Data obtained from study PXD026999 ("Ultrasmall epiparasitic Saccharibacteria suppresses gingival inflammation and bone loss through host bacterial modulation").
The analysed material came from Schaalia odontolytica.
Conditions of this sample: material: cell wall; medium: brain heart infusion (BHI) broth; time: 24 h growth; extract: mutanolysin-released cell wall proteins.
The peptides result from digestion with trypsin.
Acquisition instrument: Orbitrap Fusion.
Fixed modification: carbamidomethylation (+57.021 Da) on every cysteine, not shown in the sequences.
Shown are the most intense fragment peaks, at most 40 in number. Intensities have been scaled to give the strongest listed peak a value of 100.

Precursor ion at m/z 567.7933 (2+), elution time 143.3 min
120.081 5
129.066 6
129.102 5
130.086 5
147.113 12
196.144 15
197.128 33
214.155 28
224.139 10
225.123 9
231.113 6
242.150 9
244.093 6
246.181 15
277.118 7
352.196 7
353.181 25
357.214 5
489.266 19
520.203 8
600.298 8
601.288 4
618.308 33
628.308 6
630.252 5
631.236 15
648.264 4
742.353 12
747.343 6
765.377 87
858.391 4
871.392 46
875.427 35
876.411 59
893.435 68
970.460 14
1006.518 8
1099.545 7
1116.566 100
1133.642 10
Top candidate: QIQFENEVK
Chance of being right: 0.99
Close rivals: none
Monoisotopic mass: 1133.5717 Da; Mass error: +0.3 ppm; Explained intensity: 72%; Cleavages seen: 7 of 8; Organism: Schaalia odontolytica; Precursor neutral mass: 1133.572 Da; Residues the ladder does not order: N6-E7
Explained peaks: imm F at 120.08, y1-H2O at 129.10, y1-NH3 at 130.09, y1 at 147.11, a2 at 214.16, b2-H2O at 224.14, b2-NH3 at 225.12, b2 at 242.15, int(EN) at 244.09, y2 at 246.18, int(FE) at 277.12, b3-H2O at 352.20, b3-NH3 at 353.18, y3-H2O at 357.21, y4 at 489.27, int(FENE) at 520.20, y5-H2O at 600.30, y5-NH3 at 601.29, y5 at 618.31, b5-H2O at 628.31, b6-H2O at 742.35, y6 at 765.38, b7-H2O at 871.39, y7-H2O at 875.43, y7-NH3 at 876.41, y7 at 893.44, b8-H2O at 970.46, y8 at 1006.52